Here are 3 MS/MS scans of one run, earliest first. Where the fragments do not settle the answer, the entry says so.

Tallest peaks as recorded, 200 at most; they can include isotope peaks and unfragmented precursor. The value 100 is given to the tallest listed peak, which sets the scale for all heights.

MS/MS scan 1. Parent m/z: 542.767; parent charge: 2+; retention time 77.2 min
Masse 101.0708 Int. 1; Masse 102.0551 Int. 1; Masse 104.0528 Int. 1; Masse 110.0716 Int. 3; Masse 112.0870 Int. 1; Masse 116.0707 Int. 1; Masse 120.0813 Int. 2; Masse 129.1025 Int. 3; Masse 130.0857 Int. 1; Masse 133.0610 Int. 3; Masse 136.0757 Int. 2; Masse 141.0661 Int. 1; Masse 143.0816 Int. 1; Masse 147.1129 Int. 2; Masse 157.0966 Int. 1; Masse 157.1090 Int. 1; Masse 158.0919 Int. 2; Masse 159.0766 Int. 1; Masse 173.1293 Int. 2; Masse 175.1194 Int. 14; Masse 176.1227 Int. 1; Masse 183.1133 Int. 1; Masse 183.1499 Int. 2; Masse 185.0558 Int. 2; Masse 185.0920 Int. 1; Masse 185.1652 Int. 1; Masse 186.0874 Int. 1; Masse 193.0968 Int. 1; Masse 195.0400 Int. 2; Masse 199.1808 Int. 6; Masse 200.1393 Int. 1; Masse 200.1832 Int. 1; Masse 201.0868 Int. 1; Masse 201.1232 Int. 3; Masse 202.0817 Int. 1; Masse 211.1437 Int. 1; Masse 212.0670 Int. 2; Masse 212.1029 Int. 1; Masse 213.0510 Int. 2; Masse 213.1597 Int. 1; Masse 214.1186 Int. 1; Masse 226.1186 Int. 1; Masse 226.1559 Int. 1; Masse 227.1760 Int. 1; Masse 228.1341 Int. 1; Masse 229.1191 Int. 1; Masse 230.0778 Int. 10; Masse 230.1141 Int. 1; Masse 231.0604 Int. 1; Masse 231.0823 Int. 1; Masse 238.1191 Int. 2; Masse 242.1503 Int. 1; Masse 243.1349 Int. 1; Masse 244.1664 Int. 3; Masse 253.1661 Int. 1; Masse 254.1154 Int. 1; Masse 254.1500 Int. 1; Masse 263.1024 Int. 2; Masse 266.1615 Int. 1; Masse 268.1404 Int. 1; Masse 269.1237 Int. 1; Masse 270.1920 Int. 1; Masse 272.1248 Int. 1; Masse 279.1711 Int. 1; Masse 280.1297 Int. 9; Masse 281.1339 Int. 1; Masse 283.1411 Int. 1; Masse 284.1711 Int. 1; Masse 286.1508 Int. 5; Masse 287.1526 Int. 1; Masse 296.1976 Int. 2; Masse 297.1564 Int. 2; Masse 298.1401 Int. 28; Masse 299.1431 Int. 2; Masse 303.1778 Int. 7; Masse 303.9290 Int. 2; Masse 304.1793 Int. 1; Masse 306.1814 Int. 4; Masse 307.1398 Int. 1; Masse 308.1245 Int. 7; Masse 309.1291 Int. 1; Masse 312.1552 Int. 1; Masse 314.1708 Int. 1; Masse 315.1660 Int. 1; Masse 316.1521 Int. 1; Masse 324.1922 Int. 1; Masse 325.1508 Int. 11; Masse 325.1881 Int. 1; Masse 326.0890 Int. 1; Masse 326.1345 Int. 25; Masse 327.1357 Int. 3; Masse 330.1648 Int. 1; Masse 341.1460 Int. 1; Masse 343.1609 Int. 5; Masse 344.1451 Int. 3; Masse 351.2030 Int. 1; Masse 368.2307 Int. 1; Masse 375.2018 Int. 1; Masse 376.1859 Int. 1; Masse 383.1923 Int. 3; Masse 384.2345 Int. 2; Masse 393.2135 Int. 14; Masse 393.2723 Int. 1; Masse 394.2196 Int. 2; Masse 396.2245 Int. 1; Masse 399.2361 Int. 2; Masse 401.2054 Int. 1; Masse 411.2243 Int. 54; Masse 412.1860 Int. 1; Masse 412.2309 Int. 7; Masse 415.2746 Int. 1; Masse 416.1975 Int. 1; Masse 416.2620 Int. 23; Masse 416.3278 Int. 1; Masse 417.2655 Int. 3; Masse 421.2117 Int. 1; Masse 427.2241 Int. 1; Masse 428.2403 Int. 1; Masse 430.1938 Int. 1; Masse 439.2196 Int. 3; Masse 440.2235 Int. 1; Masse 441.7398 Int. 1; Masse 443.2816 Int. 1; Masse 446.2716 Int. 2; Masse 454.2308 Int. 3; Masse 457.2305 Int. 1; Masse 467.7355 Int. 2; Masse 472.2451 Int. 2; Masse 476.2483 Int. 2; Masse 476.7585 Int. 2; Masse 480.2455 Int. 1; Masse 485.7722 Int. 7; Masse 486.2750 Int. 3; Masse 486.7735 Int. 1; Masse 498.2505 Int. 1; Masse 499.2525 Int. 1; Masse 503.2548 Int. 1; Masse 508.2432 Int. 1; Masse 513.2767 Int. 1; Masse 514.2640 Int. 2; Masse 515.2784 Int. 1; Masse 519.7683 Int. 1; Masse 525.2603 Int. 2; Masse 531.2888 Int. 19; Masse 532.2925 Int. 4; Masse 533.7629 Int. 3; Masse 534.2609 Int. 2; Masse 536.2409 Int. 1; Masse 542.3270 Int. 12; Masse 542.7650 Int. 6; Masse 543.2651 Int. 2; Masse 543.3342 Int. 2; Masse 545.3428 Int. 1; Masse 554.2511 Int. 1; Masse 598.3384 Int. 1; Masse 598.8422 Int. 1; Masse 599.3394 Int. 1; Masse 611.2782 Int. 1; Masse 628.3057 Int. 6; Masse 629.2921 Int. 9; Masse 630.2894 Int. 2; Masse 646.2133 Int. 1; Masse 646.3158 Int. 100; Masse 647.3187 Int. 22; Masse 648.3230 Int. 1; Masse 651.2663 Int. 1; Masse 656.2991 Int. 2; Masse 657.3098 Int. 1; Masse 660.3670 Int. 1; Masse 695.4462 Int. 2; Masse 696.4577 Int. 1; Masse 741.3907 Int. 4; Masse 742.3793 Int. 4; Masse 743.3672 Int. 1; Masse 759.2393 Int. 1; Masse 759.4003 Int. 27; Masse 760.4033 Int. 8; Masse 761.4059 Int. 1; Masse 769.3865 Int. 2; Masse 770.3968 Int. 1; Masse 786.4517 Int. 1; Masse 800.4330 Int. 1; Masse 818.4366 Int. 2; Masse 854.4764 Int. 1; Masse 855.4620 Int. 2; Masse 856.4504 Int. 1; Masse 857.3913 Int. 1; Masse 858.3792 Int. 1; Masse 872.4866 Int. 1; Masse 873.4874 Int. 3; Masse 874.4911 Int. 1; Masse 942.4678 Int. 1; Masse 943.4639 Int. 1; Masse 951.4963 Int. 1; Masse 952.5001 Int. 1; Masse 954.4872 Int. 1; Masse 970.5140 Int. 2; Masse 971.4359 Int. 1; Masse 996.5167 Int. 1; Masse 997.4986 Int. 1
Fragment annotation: 175.1194 [y1] | 303.1778 [y2] | 416.2620 [y3] | 531.2888 [y4] | 646.3158 [y5] | 759.4003 [y6] | 872.4866 [y7] | 213.0510 [b2] | 326.1345 [b3] | 439.2196 [b4] | 554.2511 [b5] | 157.1090 [y1-H2O] | 158.0919 [y1-NH3] | 286.1508 [y2-NH3] | 399.2361 [y3-NH3] | 513.2767 [y4-H2O] | 514.2640 [y4-NH3] | 628.3057 [y5-H2O] | 629.2921 [y5-NH3] | 741.3907 [y6-H2O] | 742.3793 [y6-NH3] | 854.4764 [y7-H2O] | 855.4620 [y7-NH3] | 951.4963 [y8-H2O] | 476.2483 [y8-H2O++] | 195.0400 [b2-H2O] | 308.1245 [b3-H2O] | 421.2117 [b4-H2O] | 536.2409 [b5-H2O] | 651.2663 [b6-H2O] | 185.0558 [a2] | 298.1401 [a3] | 411.2243 [a4] | 533.7629 [parent-H2O++] | 542.7650 [parent++] | 199.1808 [internal-LI-CO] | 201.1232 [internal-ID-CO] | 227.1760 [internal-LI] | 229.1191 [internal-ID] | 231.0604 [internal-DD] | 242.1503 [internal-LQ] | 324.1922 [internal-N[Ammonia-loss]LI] | 344.1451 [internal-IDD] | 457.2305 [internal-LIDD] | 101.0708 [immonium Q] | 112.0870 [immonium R-NH3] | 176.1227 [y1 13C] | 200.1832 [internal-LI-CO 13C] | 287.1526 [y2-NH3 13C] | 299.1431 [a3 13C] | 304.1793 [y2 13C] | 309.1291 [b3-H2O 13C] | 327.1357 [b3 13C] | 412.2309 [a4 13C] | 417.2655 [y3 13C] | 440.2235 [b4 13C] | 532.2925 [y4 13C] | 534.2609 [parent-H2O++ 13C] | 543.2651 [parent++ 13C] | 630.2894 [y5-NH3 13C] | 647.3187 [y5 13C] | 648.3230 [y5 13C2] | 760.4033 [y6 13C] | 761.4059 [y6 13C2] | 952.5001 [y8-H2O 13C]
Peptide call: DN[Ammonia-loss]LIDDLQR (unlikely)
Precursor neutral mass: 1083.519 Da

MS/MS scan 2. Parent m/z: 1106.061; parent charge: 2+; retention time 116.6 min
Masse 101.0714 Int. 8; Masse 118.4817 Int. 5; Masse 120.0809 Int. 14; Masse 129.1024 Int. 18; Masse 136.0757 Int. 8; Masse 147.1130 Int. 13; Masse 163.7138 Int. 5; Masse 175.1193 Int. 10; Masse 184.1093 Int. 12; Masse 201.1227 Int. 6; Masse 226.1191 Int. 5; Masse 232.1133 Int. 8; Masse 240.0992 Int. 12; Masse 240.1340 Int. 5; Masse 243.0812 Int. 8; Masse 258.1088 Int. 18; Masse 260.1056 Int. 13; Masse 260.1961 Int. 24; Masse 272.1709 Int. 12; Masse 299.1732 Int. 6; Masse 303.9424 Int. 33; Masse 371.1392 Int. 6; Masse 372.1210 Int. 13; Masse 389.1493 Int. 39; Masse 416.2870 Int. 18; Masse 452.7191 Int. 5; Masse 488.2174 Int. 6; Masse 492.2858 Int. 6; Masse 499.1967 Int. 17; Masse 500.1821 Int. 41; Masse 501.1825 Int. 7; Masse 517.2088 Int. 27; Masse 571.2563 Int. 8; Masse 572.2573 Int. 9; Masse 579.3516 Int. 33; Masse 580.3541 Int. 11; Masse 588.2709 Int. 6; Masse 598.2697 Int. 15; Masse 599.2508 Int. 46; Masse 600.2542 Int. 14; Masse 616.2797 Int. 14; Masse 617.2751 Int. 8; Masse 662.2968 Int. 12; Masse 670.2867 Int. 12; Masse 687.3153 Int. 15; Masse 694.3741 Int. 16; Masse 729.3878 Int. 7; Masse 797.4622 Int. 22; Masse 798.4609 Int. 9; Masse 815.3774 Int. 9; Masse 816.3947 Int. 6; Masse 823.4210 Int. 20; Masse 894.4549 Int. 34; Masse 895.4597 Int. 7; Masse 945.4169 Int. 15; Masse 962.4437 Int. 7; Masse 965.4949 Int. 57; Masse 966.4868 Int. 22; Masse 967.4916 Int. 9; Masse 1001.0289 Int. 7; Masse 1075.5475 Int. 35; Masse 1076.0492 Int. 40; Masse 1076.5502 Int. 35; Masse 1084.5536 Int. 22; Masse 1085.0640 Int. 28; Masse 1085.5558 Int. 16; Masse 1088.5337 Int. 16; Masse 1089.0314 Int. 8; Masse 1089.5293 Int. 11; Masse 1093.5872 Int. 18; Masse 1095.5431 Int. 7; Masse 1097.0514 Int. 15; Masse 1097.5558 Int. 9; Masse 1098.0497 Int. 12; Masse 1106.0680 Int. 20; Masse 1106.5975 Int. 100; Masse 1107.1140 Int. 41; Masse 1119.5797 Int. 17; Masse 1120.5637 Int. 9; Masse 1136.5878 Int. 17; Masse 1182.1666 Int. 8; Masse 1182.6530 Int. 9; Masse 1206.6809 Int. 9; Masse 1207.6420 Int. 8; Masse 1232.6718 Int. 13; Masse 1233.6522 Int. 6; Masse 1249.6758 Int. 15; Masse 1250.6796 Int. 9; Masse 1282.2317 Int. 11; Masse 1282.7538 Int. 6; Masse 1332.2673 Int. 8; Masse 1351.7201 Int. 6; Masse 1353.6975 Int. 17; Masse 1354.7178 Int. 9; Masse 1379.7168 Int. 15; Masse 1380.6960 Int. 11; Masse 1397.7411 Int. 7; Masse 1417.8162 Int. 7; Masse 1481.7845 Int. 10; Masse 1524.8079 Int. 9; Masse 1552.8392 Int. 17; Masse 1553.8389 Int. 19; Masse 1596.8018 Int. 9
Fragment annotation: 147.1130 [y1] | 260.1961 [y2] | 416.2870 [y4] | 579.3516 [y5] | 694.3741 [y6] | 823.4210 [y7] | 894.4549 [y8] | 965.4949 [y9] | 1136.5878 [y10] | 1249.6758 [y11] | 1524.8079 [y13] | 260.1056 [b2] | 389.1493 [b3] | 517.2088 [b4] | 616.2797 [b5] | 687.3153 [b6] | 815.3774 [b7] | 962.4437 [b8] | 129.1024 [y1-H2O] | 1119.5797 [y10-NH3] | 1232.6718 [y11-NH3] | 1379.7168 [y12-NH3] | 243.0812 [b2-NH3] | 371.1392 [b3-H2O] | 372.1210 [b3-NH3] | 499.1967 [b4-H2O] | 500.1821 [b4-NH3] | 598.2697 [b5-H2O] | 599.2508 [b5-NH3] | 670.2867 [b6-NH3] | 945.4169 [b8-NH3] | 101.0714 [a1] | 232.1133 [a2] | 1097.0514 [parent-H2O++] | 1106.0680 [parent++] | 240.0992 [internal-EQ-H2O] | 258.1088 [internal-EQ] | 299.1732 [internal-QVA] | 488.2174 [internal-MEQV] | 120.0809 [immonium F] | 136.0757 [immonium Y] | 501.1825 [b4-NH3 13C] | 580.3541 [y5 13C] | 600.2542 [b5-NH3 13C] | 895.4597 [y8 13C] | 1097.5558 [parent-H2O++ 13C] | 1098.0497 [parent-H2O++ 13C2] | 1250.6796 [y11 13C]
Peptide call: QMEQVAQFLK[Carbamyl]AAEDYGVIK (probable)
PTMs: carbamylation on K10; Backbone bonds with an ion: 16 of 18; Taxon: Mus musculus; Precursor neutral mass: 2210.107 Da

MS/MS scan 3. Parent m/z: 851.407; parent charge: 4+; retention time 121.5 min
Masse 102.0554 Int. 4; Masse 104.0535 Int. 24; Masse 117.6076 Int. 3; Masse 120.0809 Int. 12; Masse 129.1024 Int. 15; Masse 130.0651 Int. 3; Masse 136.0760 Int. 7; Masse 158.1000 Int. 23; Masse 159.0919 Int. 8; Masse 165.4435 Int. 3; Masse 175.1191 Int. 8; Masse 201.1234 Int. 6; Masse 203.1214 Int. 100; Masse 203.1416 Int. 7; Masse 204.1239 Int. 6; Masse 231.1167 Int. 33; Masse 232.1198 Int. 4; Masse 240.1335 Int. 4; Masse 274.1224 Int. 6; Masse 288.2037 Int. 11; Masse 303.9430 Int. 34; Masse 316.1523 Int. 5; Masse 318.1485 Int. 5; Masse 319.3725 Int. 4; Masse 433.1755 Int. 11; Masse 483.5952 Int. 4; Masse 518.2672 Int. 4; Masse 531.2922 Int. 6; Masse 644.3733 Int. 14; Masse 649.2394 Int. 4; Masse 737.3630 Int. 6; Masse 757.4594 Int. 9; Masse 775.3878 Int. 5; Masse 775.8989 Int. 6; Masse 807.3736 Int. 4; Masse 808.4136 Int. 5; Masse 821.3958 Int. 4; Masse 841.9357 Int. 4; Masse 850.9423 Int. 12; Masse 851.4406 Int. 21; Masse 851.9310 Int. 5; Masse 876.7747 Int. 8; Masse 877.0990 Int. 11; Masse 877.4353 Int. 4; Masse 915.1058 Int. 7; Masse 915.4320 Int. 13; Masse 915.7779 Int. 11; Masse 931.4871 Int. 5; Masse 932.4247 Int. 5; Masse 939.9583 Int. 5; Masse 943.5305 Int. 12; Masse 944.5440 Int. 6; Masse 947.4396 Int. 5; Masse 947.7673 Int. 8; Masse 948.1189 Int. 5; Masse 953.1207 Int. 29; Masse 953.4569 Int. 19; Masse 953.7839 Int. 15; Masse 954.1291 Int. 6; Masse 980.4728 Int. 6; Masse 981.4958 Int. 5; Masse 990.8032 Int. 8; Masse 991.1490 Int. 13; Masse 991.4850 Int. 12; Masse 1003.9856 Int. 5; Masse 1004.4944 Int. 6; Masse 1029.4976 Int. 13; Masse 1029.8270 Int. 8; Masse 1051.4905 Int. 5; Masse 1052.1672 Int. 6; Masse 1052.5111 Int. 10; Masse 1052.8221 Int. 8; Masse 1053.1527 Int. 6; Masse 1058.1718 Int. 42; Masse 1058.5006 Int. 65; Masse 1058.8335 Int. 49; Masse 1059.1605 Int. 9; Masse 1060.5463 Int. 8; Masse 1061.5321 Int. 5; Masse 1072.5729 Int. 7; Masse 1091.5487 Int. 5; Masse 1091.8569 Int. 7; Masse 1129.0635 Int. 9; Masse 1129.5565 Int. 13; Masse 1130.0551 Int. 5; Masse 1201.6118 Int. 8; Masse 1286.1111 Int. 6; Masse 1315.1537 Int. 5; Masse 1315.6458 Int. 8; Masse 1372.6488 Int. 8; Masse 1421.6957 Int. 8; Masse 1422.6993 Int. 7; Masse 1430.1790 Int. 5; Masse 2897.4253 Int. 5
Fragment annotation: 175.1191 [y1] | 288.2037 [y2] | 531.2922 [y4] | 644.3733 [y5] | 757.4594 [y6] | 943.5305 [y7] | 1072.5729 [y8] | 1201.6118 [y9] | 1421.6957 [y11] | 1003.9856 [y16++] | 1060.5463 [y17++] | 1129.0635 [y18++] | 1286.1111 [y20++] | 876.7747 [y21+++] | 915.1058 [y22+++] | 953.1207 [y23+++] | 990.8032 [y24+++] | 1058.1718 [y26+++] | 231.1167 [b2] | 318.1485 [b3] | 433.1755 [b4] | 203.1214 [a2] | 316.1523 [internal-SDI] | 102.0554 [immonium E] | 104.0535 [immonium M] | 136.0760 [immonium Y] | 159.0919 [immonium W] | 204.1239 [a2 13C] | 232.1198 [b2 13C] | 915.4320 [y22+++ 13C] | 953.4569 [y23+++ 13C] | 953.7839 [y23+++ 13C2] | 1004.4944 [y16++ 13C] | 1058.5006 [y26+++ 13C] | 1058.8335 [y26+++ 13C2] | 1059.1605 [y26+++ 13C3] | 1129.5565 [y18++ 13C] | 1130.0551 [y18++ 13C2] | 1422.6993 [y11 13C]
Peptide call: MVSDINN[Deamidated]GWQHLEQAEKGYEEWLLNEIR (likely); alternatively MVSDIN[Deamidated]NGWQHLEQAEKGYEEWLLNEIR (unlikely); alternatively MVSDINNGWQ[Deamidated]HLEQAEKGYEEWLLNEIR (unlikely)
The fragments leave the site open.
Taxon: Mus musculus; Precursor neutral mass: 3401.599 Da

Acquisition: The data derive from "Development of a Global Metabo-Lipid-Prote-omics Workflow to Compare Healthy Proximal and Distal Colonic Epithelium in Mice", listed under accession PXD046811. Origin (species): Mus musculus. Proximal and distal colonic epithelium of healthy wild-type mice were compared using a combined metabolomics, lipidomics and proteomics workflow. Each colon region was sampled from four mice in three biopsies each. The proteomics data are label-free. Sample conditions: genotype: wild type; health: healthy. Digestion was done with trypsin. Instrument: Q Exactive HF-X (fragmentation by HCD).